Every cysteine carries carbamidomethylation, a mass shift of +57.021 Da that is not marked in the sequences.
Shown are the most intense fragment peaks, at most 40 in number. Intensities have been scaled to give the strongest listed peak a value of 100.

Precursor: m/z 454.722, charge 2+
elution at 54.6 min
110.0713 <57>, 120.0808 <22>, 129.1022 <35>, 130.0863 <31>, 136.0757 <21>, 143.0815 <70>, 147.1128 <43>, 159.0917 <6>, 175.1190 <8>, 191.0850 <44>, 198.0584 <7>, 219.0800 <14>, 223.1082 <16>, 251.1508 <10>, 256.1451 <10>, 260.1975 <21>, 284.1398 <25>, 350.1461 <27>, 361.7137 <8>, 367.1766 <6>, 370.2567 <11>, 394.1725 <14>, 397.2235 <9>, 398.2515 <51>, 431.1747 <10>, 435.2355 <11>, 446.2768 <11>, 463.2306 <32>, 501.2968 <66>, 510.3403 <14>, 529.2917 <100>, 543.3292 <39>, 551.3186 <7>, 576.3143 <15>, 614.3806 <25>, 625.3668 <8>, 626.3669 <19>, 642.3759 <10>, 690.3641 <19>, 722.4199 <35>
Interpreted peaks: 147.1128 (y1+); 260.1975 (y2+); 446.2768 (y3+); 543.3292 (y4+); 690.3641 (y5+); 219.0800 (b2+); 129.1022 (y1-H2O+); 130.0863 (y1-NH3+); 626.3669 (y5-CH4SO+); 191.0850 (a2+); 397.2235 (int PWL); 431.1747 (int M(ox)PW); 159.0917 (imm W)
Best candidate: SMM(ox)PWLK 99%
Elemental formula: C41H65N9O10S2
Monoisotopic mass: 907.4296 Da
Share of listed intensity explained: 31%
Cleavages seen: 5 of 6
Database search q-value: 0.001
Protein match: Ketol-acid reductoisomerase (NADP(+)) (ilvC, A0A857DHG1)
Location: 323-329
Order taken from the database: S1-M2
Probably mixed in: RIGAMIPDHLIK (3+, m/z 455.27): 398.2515 (b4+); 510.3403 (y4+); 529.2917 (b5+); 625.3668 (y5+); 642.3759 (b6+); 722.4199 (y6+)

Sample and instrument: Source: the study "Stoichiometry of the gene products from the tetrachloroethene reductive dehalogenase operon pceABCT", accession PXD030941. The sample was sourced from Dehalobacter restrictus. Proteolytic enzyme: trypsin. Fragment spectra were generated by HCD and measured on Orbitrap Exploris 480.